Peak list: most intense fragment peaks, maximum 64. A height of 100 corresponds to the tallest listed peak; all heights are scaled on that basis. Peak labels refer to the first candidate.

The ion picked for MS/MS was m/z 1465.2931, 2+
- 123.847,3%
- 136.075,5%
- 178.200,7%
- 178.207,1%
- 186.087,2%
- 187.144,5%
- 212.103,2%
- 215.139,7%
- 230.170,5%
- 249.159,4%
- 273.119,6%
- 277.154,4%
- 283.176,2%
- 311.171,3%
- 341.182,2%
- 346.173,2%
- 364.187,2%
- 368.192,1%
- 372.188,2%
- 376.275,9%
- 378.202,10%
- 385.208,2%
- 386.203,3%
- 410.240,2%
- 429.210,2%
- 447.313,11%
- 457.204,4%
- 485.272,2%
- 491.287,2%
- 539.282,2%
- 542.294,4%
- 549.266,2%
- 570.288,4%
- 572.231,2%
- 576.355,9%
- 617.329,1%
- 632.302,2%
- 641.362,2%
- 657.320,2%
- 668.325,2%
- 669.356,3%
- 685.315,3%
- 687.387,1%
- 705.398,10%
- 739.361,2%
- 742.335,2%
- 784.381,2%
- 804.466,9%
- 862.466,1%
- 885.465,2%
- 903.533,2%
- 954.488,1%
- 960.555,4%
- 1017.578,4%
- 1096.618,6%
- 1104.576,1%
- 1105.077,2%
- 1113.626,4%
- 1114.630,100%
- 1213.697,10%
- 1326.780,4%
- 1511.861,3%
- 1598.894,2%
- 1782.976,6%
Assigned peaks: 136.075 Imm-Y, 186.087 internal GQ, 187.144 a2, 212.103 internal PGG, 215.139 b2, 230.170 tag ion, 249.159 internal IY-CO, 273.119 internal SGQ, 277.154 internal IY, 311.171 internal VPGG, 346.173 internal YIS-H2O, 364.187 internal YIS, 372.188 internal SGQV, 376.275 y1, 378.202 b3, 385.208 internal VGLD, 386.203 internal ISGQ, 410.240 internal PGGVV, 447.313 y2, 457.204 internal PSSGQ, 491.287 b4, 539.282 internal PGGVVE, 570.288 internal PSSGQL, 576.355 y3, 617.329 b6-H2O, 687.387 y4-H2O, 705.398 y4, 804.466 y5, 862.466 b8, 903.533 y6, 960.555 y7, 1017.578 y8, 1096.618 y9-H2O, 1114.630 y9, 1213.697 y10, 1326.780 y11, 1511.861 y13, 1598.894 y14, 1782.976 y16
Proposed peptide: TIYISGQVGLDPSSGQLVPGGVVEEAK[TMT6plex], probability 0.99
Modified residues: a TMT 6/10/11-plex tag on K27 | Elemental formula: C127[13C]4H214N31[15N]O43 | Calculated monoisotopic mass: 2928.5647 Da | Matched intensity: 83% | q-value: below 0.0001 | Precursor neutral mass: 2928.572 Da | Stretches of unproven order: T1-I2, S5-V8, G9-D11, P12-S13, G15-Q16

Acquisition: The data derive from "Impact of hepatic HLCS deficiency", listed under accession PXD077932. Taxonomy: Mus musculus. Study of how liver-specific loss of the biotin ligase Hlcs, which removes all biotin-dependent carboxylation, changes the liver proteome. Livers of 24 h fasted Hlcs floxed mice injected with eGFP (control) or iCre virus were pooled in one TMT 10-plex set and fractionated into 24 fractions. Conditions of this sample: run type: fraction series; material: liver; genotype: Hlcs floxed; time: 24 h fasted; tmt mix: eGFP-injected control and iCre-injected Hlcs liver knockout; fraction: 14. Proteins were cut into peptides with trypsin. Acquisition details: instrument Orbitrap Fusion Lumos, fragmentation HCD.